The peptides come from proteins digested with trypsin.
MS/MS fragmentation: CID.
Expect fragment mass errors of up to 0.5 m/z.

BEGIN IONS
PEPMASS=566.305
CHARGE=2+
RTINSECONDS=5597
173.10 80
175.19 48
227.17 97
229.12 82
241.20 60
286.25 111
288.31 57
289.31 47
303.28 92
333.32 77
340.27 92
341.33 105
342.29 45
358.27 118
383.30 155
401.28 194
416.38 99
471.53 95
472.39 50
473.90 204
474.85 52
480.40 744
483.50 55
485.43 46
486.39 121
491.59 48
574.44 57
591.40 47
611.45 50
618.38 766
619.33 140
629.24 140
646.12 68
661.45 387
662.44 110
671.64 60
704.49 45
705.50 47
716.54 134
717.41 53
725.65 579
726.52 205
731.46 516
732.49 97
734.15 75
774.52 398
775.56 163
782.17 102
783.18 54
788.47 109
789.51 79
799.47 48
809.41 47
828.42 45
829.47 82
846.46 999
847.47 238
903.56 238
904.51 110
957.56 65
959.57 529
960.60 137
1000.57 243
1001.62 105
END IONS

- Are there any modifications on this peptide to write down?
  No.

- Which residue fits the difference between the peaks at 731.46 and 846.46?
  Observed difference: 115.00. Matching residue: aspartate (D). Residue mass: 115.03.

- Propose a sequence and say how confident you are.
  TAIDLDSLQR
Est. probability: 99%

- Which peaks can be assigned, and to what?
  173.10 b2 | 175.19 y1 | 286.25 b3 | 303.28 y2 | 383.30 b4-H2O | 401.28 b4 | 416.38 y3 | 480.40 y8(2+) | 485.43 y4-H2O | 486.39 a5 or y4-NH3 | 611.45 b6-H2O | 618.38 y5 | 619.33 y5+i | 629.24 b6 | 716.54 b7 | 717.41 b7+i | 731.46 y6 | 732.49 y6+i | 828.42 y7-H2O | 829.47 b8 | 846.46 y7 | 847.47 y7+i | 957.56 b9 | 959.57 y8 | 960.60 y8+i

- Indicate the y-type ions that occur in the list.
  y1, y2, y3, y5, y6, y7 and y8.

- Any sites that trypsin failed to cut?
  No missed sites.